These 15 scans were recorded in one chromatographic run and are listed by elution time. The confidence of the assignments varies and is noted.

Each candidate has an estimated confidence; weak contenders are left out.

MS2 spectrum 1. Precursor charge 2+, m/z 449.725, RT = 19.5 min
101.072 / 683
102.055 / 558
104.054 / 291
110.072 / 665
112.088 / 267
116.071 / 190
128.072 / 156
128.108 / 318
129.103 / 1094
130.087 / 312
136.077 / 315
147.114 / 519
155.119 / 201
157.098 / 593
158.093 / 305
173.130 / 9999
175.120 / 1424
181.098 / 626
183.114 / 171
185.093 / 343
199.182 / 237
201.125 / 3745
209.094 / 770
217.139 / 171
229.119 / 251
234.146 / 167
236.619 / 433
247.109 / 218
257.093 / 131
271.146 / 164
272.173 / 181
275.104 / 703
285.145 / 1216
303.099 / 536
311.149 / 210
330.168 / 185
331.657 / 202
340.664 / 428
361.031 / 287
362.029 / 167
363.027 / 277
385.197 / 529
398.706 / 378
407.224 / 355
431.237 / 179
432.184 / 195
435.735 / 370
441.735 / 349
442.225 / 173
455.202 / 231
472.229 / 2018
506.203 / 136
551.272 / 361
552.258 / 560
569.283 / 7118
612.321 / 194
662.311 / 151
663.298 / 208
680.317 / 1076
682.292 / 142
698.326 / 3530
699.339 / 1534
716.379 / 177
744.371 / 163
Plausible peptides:
* TVEPSGH(+15.99)R (0.75)
Fragment assignments: 173.130 is a2 | 569.283 is y5 | 201.125 is b2 | 698.326 is y6 | 472.229 is y4 | 175.120 is y1 | 285.145 is y5^2 | 680.317 is y6-H2O | 110.072 is imm(H) | 157.098 is PS-CO internal | 552.258 is y5-NH3 | 102.055 is imm(E) | 385.197 is y3 | 236.619 is y4^2 | 340.664 is y6-H2O^2 | 551.272 is y5-H2O | 185.093 is PS internal | 158.093 is y1-NH3 | 112.088 is imm(R-NH3) | 229.119 is VE internal | 455.202 is y4-NH3 | 311.149 is y2-NH3 | 330.168 is b3 | 183.114 is b2-H2O

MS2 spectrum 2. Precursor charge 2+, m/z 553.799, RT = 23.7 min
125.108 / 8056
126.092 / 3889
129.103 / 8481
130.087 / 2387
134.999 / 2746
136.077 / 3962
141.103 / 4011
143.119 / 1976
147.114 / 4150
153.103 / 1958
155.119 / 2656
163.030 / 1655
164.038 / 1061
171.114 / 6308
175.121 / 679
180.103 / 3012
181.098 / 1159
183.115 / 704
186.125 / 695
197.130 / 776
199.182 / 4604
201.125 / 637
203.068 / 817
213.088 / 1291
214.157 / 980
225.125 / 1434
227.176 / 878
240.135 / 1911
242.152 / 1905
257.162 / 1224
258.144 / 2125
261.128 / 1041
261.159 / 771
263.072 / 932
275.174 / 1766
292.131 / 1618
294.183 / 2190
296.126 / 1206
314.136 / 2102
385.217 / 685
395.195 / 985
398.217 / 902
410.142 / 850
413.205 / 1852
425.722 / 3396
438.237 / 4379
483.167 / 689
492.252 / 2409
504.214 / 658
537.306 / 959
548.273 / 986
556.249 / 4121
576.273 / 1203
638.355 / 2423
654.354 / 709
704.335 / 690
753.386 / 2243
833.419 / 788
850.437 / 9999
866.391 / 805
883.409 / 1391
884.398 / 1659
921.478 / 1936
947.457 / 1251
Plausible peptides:
* K(+57.02)APDTVYQK (0.45)
* (+57.02)-KAPDTVYQK (0.45)
Organism: Bombyx mori
Fragment assignments (first sequence): 850.437 is y7 | 129.103 is y1-H2O | 438.237 is y3 | 147.114 is y1 | 136.077 is imm(Y) | 425.722 is y7^2 | 638.355 is y5 | 492.252 is TVYQ internal | 130.087 is y1-NH3 | 753.386 is y6 | 258.144 is y2-NH3 | 314.136 is PDT internal | 921.478 is y8 | 240.135 is b2-NH3 | 413.205 is PDTV internal | 275.174 is y2 | 257.162 is b2 | 296.126 is PDT-H2O internal | 576.273 is PDTVY internal | 537.306 is y4 | 704.335 is PDTVYQ internal

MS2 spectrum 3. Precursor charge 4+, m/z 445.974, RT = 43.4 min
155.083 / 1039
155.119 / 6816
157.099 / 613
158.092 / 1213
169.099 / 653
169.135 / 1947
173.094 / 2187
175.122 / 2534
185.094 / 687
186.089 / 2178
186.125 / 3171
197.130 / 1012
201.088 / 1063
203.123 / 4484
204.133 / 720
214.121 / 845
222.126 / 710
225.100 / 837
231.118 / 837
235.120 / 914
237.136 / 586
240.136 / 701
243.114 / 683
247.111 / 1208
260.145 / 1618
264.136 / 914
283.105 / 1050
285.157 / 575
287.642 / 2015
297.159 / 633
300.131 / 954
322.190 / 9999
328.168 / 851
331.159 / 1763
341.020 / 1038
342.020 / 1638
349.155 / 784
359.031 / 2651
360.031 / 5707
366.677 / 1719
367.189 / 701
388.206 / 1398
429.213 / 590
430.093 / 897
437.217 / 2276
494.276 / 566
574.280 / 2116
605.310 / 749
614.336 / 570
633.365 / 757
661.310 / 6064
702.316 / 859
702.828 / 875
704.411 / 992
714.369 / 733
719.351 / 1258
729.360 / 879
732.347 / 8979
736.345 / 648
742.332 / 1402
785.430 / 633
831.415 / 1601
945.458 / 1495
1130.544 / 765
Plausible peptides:
* VMKQYGQNVASHDFR with an M+1 precursor (0.99)
Explained intensity: 56%; Organism: Bombyx mori
Fragment assignments: 322.190 is y2 | 732.347 is y6 | 661.310 is y5 | 203.123 is a2 | 186.125 is NV-CO internal | 175.122 is y1 | 437.217 is y3 | 186.089 is GQ internal | 574.280 is y4 | 287.642 is y4^2 | 331.159 is y5^2 | 366.677 is y6^2 | 260.145 is MK internal | 831.415 is y7 | 945.458 is y8 | 388.206 is MKQ internal | 158.092 is y1-NH3 | 300.131 is GQN internal | 702.828 is y12-NH3^2 | 214.121 is NV internal | 225.100 is SH internal | 231.118 is b2 | 349.155 is QYG internal | 1130.544 is y10 | 285.157 is NVA internal

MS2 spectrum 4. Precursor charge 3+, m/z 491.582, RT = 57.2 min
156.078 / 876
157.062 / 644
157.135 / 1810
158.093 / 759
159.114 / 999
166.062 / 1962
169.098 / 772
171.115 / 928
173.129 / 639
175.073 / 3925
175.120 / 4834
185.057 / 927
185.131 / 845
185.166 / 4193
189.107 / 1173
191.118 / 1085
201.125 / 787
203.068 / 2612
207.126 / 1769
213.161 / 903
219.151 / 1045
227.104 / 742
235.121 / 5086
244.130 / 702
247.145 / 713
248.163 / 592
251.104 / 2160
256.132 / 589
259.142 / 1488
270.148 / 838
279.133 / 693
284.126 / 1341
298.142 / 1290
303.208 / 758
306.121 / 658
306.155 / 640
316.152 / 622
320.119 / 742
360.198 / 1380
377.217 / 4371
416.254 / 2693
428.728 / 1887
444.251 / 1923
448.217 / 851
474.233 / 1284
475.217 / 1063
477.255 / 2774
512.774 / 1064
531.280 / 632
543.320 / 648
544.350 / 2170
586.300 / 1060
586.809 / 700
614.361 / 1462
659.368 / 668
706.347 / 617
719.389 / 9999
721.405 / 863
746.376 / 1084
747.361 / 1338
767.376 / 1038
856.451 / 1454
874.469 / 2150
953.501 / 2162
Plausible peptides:
* DSVFAPHPK(+57.02)FDR (0.65)
* DSVFAPHPKFD(+57.02)R (0.05)
Fragment assignments (first sequence): 719.389 is y5 | 175.120 is y1 | 175.073 is a2 | 477.255 is y7^2 | 203.068 is b2 | 953.501 is y7 | 428.728 is y6^2 | 856.451 is y6 | 360.198 is y5^2 | 284.126 is b3-H2O | 512.774 is y8^2 | 185.057 is b2-H2O | 158.093 is y1-NH3

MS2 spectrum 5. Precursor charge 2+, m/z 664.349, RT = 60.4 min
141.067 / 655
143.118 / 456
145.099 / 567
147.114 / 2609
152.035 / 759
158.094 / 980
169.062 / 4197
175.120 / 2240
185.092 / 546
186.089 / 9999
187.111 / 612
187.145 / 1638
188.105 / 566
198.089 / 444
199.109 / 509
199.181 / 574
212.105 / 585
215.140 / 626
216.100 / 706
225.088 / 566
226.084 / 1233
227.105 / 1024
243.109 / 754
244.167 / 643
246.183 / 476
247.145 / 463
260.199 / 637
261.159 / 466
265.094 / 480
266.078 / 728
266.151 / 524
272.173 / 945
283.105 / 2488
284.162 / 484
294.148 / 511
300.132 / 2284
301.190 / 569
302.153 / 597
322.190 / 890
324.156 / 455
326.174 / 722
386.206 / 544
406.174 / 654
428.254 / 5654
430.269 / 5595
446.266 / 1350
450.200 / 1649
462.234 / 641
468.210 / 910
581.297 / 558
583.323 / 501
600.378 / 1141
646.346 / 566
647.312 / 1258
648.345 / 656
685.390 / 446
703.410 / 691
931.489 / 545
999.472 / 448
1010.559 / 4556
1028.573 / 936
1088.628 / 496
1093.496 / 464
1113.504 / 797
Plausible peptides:
* GQNPEVSGIP(+15.99)SVK (0.45)
* GQNP(+15.99)EVSGIPSVK (0.15)
Fragment assignments (first sequence): 186.089 is b2 | 428.254 is y4-H2O | 1010.559 is y10-H2O | 169.062 is b2-NH3 | 147.114 is y1 | 283.105 is b3-NH3 | 300.132 is b3 | 446.266 is y4 | 227.105 is PE internal | 158.094 is a2 | 1028.573 is y10 | 243.109 is QN internal | 326.174 is PEV internal | 703.410 is y7 | 187.111 is VS internal | 212.105 is NP internal | 199.109 is PE-CO internal | 284.162 is GIP(+15.99) internal | 246.183 is y2 | 685.390 is y7-H2O

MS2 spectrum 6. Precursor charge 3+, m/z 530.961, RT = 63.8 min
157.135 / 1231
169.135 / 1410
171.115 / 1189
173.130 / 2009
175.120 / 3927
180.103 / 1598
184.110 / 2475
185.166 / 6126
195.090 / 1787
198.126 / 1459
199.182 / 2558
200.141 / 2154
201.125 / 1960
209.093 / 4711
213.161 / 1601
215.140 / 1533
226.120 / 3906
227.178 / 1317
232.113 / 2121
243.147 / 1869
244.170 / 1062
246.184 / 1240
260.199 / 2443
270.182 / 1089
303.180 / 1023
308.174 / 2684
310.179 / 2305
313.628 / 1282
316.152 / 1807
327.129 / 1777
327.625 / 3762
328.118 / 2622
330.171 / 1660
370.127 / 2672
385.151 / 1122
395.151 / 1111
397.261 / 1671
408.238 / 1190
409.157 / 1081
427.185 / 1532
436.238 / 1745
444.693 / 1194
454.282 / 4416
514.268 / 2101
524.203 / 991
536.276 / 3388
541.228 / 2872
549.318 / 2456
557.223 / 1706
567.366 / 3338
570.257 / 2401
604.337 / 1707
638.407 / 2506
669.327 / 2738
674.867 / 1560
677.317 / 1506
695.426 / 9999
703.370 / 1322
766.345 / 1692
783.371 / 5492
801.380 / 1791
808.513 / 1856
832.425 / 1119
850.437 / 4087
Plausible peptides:
* NKPN(+0.98)DVNLGAIGHLK (0.95)
Explained intensity: 38%
Fragment assignments: 695.426 is y7 | 783.371 is b7 | 454.282 is y4 | 226.120 is b2-NH3 | 567.366 is y5 | 541.228 is PN(+0.98)DVN internal | 669.327 is b6 | 308.174 is IGH internal | 328.118 is PN(+0.98)D internal | 638.407 is y6 | 260.199 is y2 | 570.257 is b5 | 243.147 is b2 | 808.513 is y8 | 766.345 is b7-NH3 | 397.261 is y3 | 674.867 is y13^2 | 427.185 is PN(+0.98)DV internal

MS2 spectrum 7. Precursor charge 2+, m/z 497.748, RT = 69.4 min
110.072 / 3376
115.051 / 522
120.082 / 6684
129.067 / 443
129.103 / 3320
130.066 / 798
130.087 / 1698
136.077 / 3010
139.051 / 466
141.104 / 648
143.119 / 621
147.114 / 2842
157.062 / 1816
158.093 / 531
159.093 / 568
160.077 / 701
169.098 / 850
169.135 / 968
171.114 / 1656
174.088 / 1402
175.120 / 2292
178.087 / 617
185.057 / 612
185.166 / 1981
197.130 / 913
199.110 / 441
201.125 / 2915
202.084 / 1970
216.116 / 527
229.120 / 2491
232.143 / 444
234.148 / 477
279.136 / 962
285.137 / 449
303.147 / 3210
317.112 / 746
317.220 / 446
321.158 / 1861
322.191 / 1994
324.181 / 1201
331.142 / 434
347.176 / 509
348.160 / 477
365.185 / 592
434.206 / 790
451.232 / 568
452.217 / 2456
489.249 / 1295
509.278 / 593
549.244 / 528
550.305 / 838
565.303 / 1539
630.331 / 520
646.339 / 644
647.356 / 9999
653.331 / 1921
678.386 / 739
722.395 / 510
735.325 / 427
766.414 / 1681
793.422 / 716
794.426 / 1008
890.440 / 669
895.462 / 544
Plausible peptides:
* NSDLISW(+31.99)K (0.90)
Explained intensity: 23%
Fragment assignments: 129.103 is y1-H2O | 147.114 is y1 | 452.217 is y3 | 202.084 is b2 | 130.087 is y1-NH3 | 565.303 is y4 | 174.088 is a2 | 434.206 is y3-H2O | 317.112 is b3 | 678.386 is y5 | 793.422 is y6 | 185.057 is b2-NH3 | 365.185 is y2 | 159.093 is imm(W) | 347.176 is y2-H2O | 348.160 is y2-NH3

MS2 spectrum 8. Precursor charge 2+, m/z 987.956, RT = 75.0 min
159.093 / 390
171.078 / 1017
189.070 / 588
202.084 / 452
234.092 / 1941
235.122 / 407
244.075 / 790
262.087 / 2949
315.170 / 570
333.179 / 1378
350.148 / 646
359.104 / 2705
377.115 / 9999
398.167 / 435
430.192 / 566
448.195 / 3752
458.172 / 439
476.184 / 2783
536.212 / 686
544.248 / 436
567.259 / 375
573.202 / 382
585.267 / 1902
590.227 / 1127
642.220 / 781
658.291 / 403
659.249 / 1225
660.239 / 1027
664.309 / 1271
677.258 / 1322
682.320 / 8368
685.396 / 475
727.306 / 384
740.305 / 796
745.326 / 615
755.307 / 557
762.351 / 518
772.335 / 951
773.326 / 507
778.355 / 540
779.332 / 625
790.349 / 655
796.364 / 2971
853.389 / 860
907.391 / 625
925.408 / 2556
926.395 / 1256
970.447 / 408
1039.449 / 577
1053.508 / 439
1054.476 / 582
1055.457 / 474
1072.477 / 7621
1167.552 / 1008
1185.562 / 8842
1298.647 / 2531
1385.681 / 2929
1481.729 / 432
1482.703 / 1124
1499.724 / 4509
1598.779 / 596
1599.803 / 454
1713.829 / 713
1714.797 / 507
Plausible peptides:
* C(+57.02)TDVNSIIFENPHS(+27.99)GEK (0.90)
Explained intensity: 84%
Fragment assignments: 377.115 is b3 | 1185.562 is y10 | 682.320 is y6 | 1072.477 is y9 | 1499.724 is y13 | 796.364 is y7 | 262.087 is b2 | 1385.681 is y12 | 476.184 is b4 | 359.104 is b3-H2O | 925.408 is y8 | 1298.647 is y11 | 234.092 is a2 | 585.267 is y5 | 333.179 is y3 | 677.258 is b6 | 664.309 is y6-H2O | 659.249 is b6-H2O | 590.227 is b5 | 1482.703 is y13-NH3 | 660.239 is b6-NH3 | 1167.552 is y10-H2O | 772.335 is b7-H2O | 244.075 is b2-H2O | 1713.829 is y15 | 536.212 is PHS(+27.99)GE internal | 790.349 is b7 | 350.148 is PHS(+27.99) internal | 907.391 is y8-H2O | 779.332 is y7-NH3 | 1598.779 is y14 | 1054.476 is y9-H2O | 315.170 is y3-H2O | 430.192 is y4-H2O | 778.355 is y7-H2O | 762.351 is a7 | 773.326 is b7-NH3 | 1055.457 is y9-NH3 | 202.084 is NS internal | 458.172 is b4-H2O | 235.122 is PH internal | 573.202 is b5-NH3 | 567.259 is y5-H2O

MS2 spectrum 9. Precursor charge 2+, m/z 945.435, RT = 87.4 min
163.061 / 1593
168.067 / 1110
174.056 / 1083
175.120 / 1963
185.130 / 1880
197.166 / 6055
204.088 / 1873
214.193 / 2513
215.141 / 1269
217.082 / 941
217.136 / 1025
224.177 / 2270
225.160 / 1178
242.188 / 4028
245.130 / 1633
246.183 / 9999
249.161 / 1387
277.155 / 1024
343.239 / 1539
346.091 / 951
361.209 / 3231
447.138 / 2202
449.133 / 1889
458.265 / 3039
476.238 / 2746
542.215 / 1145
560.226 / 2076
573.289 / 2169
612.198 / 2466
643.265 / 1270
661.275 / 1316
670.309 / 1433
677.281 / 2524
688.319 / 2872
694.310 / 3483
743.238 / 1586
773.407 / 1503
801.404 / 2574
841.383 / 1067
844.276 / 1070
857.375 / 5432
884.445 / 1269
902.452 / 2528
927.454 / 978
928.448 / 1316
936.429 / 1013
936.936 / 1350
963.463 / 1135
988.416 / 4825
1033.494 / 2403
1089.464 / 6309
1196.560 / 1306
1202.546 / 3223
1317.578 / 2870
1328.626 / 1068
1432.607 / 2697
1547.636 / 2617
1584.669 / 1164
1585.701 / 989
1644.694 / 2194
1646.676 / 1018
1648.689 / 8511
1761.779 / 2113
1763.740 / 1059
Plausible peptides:
* KITDDDLTMYW(+31.99)DDVK (0.90)
Explained intensity: 73%
Fragment assignments: 246.183 is y2 | 1648.689 is y13 | 1089.464 is y8 | 857.375 is y6 | 988.416 is y7 | 242.188 is b2 | 694.310 is y5 | 361.209 is y3 | 1202.546 is y9 | 458.265 is b4 | 688.319 is b6 | 1317.578 is y10 | 476.238 is y4 | 1432.607 is y11 | 1547.636 is y12 | 801.404 is b7 | 902.452 is b8 | 677.281 is y5-NH3 | 214.193 is a2 | 612.198 is YW(+31.99)DD internal | 1033.494 is b9 | 224.177 is b2-H2O | 447.138 is TDDD internal | 1644.694 is b13 | 573.289 is b5 | 1761.779 is y14 | 449.133 is W(+31.99)DD internal | 343.239 is b3 | 773.407 is a7 | 670.309 is b6-H2O | 936.936 is prec-H2O^2 iso1 | 1196.560 is b10 | 215.141 is IT internal | 884.445 is b8-H2O | 225.160 is b2-NH3 | 936.429 is prec-H2O^2 | 346.091 is DDD internal | 217.082 is TD internal

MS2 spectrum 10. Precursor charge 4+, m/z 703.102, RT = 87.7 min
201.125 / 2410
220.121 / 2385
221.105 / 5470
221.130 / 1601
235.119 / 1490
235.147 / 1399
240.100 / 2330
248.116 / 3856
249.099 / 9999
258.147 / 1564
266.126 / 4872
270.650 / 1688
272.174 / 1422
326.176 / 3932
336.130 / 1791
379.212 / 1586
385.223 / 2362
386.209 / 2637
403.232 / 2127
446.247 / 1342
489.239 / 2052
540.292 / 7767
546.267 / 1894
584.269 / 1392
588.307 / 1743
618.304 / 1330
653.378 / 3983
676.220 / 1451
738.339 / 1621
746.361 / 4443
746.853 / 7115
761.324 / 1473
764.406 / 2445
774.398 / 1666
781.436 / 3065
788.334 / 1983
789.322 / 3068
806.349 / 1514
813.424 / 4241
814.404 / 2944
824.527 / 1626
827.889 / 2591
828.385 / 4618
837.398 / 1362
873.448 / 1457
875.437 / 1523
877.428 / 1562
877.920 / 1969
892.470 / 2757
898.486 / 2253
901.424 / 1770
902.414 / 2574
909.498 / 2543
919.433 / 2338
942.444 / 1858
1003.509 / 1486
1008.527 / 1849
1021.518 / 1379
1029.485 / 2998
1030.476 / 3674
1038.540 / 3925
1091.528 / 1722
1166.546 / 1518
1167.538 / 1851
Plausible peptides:
* QHSQD(-18.01)DIIQHPLDYVEQQIHQQK (0.40)
* QHSQDD(-18.01)IIQHPLDYVEQQIHQQK (0.40)
* QHS(-18.01)QDDIIQHPLDYVEQQIHQQK (0.10)
Fragment assignments (first sequence): 249.099 is b2-NH3 | 540.292 is y4 | 746.853 is b13-NH3^2 | 266.126 is b2 | 828.385 is b14-NH3^2 | 746.361 is b13-H2O^2 | 813.424 is y13^2 | 653.378 is y5 | 326.176 is PLD internal | 1038.540 is y8 | 248.116 is b2-H2O | 789.322 is b7-NH3 | 781.436 is y6 | 1029.485 is b9-H2O | 892.470 is y7-NH3 | 386.209 is y3-NH3 | 827.889 is b14-H2O^2 | 902.414 is b8-NH3 | 909.498 is y7 | 764.406 is y6-NH3 | 385.223 is y3-H2O | 919.433 is b8 | 403.232 is y3 | 489.239 is PLDY internal | 788.334 is b7-H2O | 877.920 is b15-NH3^2 | 942.444 is b16-NH3^2 | 336.130 is b3-NH3 | 901.424 is b8-H2O | 588.307 is y14^3 | 270.650 is y4^2 | 379.212 is IQH internal | 258.147 is y2-NH3 | 877.428 is b15-H2O^2 | 1166.546 is b10-H2O | 806.349 is b7 | 235.119 is HP internal | 873.448 is y14-NH3^2 | 584.269 is b10-NH3^2 | 1021.518 is y8-NH3

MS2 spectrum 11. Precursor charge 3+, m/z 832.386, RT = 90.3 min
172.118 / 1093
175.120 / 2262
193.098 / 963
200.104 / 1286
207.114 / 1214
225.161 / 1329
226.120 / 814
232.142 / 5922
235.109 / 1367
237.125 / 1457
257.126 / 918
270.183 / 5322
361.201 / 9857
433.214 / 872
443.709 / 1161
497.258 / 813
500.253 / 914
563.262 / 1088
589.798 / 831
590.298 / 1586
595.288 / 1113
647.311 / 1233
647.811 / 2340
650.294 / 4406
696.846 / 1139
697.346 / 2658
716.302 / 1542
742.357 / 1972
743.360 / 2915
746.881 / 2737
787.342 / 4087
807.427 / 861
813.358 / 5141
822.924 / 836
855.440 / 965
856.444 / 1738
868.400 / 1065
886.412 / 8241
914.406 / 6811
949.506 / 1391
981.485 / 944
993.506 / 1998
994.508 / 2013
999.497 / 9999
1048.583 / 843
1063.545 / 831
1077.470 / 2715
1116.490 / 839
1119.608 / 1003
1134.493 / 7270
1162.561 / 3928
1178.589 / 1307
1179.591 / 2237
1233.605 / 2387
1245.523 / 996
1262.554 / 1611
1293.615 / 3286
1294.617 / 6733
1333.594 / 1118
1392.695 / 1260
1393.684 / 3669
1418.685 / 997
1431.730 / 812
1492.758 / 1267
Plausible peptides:
* (+42.01)-YGQSTHAVIYAQGYTYSSDWR (0.45)
Fragment assignments: 999.497 is b9 | 361.201 is y2 | 886.412 is b8 | 1134.493 is y9 | 914.406 is y7 | 813.358 is y6 | 650.294 is y5 | 787.342 is b7 | 1162.561 is b10 | 1077.470 is y8 | 1233.605 is b11 | 175.120 is y1 | 1262.554 is y10 | 716.302 is b6 | 235.109 is a2 | 200.104 is AQ internal | 443.709 is b8^2 | 1333.594 is y11 | 563.262 is y4 | 868.400 is b8-H2O | 1418.685 is b13 | 1245.523 is y10-NH3 | 981.485 is b9-H2O | 257.126 is AQG internal | 500.253 is b9^2 | 1116.490 is y9-H2O

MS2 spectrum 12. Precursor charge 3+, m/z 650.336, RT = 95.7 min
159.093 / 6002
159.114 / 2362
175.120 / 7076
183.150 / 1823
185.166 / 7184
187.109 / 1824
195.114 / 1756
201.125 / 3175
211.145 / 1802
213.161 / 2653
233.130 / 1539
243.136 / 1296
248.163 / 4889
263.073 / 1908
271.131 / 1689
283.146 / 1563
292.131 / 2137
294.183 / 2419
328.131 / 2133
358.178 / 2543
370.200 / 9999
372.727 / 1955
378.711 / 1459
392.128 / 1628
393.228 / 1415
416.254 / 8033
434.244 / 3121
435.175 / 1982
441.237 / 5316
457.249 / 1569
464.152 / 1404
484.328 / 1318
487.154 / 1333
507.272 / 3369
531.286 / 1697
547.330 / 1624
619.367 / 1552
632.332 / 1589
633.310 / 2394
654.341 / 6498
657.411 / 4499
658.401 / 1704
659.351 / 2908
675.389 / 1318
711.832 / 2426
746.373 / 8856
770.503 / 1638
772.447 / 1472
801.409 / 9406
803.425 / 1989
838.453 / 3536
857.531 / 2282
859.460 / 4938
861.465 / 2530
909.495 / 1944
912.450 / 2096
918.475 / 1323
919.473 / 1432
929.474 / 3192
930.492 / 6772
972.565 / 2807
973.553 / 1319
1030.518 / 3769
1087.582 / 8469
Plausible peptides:
* (+57.02)-YPTKQIMTQFFNFAR (0.35)
* YPTK(+57.02)QIMTQFFNFAR (0.30)
Fragment assignments (first sequence): 801.409 is y6 | 175.120 is y1 | 654.341 is y5 | 1030.518 is y8 | 507.272 is y4 | 929.474 is y7 | 912.450 is y7-NH3 | 919.473 is b7 | 393.228 is y3

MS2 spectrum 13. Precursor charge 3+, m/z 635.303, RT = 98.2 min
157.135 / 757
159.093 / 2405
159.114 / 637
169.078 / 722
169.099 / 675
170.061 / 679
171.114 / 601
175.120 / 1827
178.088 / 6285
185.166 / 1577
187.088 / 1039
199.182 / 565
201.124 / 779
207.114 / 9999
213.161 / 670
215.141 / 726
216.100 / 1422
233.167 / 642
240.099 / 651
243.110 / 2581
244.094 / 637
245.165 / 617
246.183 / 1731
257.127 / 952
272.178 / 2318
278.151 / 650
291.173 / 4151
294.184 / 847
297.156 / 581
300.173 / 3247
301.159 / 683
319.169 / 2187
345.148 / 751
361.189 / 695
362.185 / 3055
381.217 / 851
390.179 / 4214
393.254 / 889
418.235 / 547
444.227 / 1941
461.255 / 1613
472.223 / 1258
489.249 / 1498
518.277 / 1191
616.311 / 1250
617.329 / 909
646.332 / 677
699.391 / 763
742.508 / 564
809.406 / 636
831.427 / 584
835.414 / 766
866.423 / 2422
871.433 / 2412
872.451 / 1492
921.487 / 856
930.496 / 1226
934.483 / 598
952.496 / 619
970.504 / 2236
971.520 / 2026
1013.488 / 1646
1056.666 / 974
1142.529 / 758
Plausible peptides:
* (+42.01)-YLVTNEEFGYQHSFK (0.85)
Explained intensity: 25%
Fragment assignments: 178.088 is a1 | 291.173 is a2 | 866.423 is y7 | 319.169 is b2 | 1013.488 is y8 | 616.311 is b5-NH3 | 518.277 is y4 | 381.217 is y3 | 294.184 is y2 | 1142.529 is y9 | 301.159 is b2-H2O | 646.332 is y5 | 809.406 is y6 | 418.235 is b3

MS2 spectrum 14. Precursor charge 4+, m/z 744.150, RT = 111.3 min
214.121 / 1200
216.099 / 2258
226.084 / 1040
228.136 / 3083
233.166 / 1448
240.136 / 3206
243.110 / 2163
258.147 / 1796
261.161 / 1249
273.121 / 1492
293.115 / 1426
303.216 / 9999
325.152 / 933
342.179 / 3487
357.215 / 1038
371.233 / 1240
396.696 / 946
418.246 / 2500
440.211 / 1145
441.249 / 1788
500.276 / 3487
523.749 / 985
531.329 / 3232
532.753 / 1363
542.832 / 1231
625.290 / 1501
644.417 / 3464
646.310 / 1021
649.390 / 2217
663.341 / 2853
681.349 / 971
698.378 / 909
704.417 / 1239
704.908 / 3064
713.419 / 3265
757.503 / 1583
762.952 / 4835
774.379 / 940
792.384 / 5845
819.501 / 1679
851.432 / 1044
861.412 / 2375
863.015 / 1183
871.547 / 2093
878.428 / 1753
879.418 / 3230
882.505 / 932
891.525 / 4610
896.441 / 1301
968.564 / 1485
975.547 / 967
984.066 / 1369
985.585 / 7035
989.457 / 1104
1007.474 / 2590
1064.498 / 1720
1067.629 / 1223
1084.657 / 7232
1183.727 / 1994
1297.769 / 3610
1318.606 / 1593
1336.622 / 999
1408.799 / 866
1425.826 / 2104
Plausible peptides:
* (+42.01)-KSLEYESQGQGSIVQNVVNNLIIDKR (0.90)
Explained intensity: 92%
Fragment assignments: 303.216 is y2 | 1084.657 is y9 | 985.585 is y8 | 792.384 is b6 | 762.952 is y13^2 | 891.525 is y16^2 | 1297.769 is y11 | 342.179 is VQN internal | 500.276 is b4 | 644.417 is y5 | 713.419 is y12^2 | 531.329 is y4 | 879.418 is b7 | 240.136 is b2-H2O | 228.136 is VQ internal | 704.908 is y12-NH3^2 | 663.341 is b5 | 1007.474 is b8 | 418.246 is y3 | 861.412 is b7-H2O | 216.099 is SQ internal | 649.390 is y11^2 | 243.110 is QN internal | 1425.826 is y12 | 871.547 is y7 | 1183.727 is y10 | 258.147 is b2 | 441.249 is VQNV internal | 1064.498 is b9 | 819.501 is y14^2 | 1318.606 is b12-H2O | 757.503 is y6 | 625.290 is b11^2 | 273.121 is SQG internal | 968.564 is y8-NH3 | 293.115 is EY internal | 984.066 is y18^2 | 532.753 is b9^2 | 371.233 is b3 | 704.417 is y12-H2O^2 | 542.832 is y9^2 | 1067.629 is y9-NH3 | 214.121 is NV internal | 863.015 is y15^2 | 440.211 is b7^2 | 989.457 is b8-H2O | 357.215 is IDK internal | 646.310 is b5-NH3 | 1336.622 is b12 | 523.749 is b9-H2O^2 | 975.547 is y18-NH3^2 | 396.696 is b6^2 | 774.379 is b6-H2O | 1408.799 is y12-NH3

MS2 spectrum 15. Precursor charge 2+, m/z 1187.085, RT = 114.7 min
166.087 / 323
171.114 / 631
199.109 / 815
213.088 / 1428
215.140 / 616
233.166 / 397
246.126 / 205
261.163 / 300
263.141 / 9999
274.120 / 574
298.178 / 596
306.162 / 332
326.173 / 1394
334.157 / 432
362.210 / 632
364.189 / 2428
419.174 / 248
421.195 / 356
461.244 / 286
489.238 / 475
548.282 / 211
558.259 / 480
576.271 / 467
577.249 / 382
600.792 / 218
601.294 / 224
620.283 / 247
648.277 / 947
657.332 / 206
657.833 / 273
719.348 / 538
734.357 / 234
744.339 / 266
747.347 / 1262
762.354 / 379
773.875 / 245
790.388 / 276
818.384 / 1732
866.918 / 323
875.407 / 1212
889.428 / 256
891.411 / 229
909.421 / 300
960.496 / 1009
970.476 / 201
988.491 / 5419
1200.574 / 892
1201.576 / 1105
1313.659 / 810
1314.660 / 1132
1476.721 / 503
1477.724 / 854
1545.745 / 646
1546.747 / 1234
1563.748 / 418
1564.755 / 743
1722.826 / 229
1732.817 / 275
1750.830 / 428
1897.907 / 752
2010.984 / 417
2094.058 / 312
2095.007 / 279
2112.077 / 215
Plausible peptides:
* AVGHD(-18.01)GEVAGLPDIYSWFITPF (0.60)
* AVGHDGE(-18.01)VAGLPDIYSWFITPF (0.25)
Fragment assignments (first sequence): 263.141 is y2 | 988.491 is b11 | 364.189 is y3 | 818.384 is b9 | 213.088 is PD internal | 326.173 is LPD internal | 747.347 is b8 | 875.407 is b10 | 1314.660 is b14 iso1 | 1201.576 is b13 iso1 | 960.496 is a11 | 648.277 is b7 | 1200.574 is b13 | 1477.724 is b15 iso1 | 199.109 is TP internal | 1313.659 is b14 | 1564.755 is b16 iso1 | 1545.745 is b16-H2O | 362.210 is FIT internal | 171.114 is b2 | 215.140 is IT internal | 274.120 is SW internal | 719.348 is a8 | 1476.721 is b15 | 489.238 is PDIY internal | 576.271 is PDIYS internal | 334.157 is WF internal | 1563.748 is b16 | 233.166 is FI-CO internal | 762.354 is PDIYSW internal | 306.162 is WF-CO internal | 166.087 is y1 | 261.163 is FI internal | 790.388 is a9 | 657.833 is b14^2 iso1 | 620.283 is a7 | 601.294 is b13^2 iso1 | 600.792 is b13^2 | 657.332 is b14^2 | 246.126 is SW-CO internal | 970.476 is b11-H2O

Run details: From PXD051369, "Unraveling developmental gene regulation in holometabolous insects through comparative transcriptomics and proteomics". The specimen is from Bombyx mori. Sample details: material: whole animal; time: egg, freshly laid (white); stage: egg. Proteolysis: trypsin. Instrument: Orbitrap Exploris 480; fragmentation: HCD.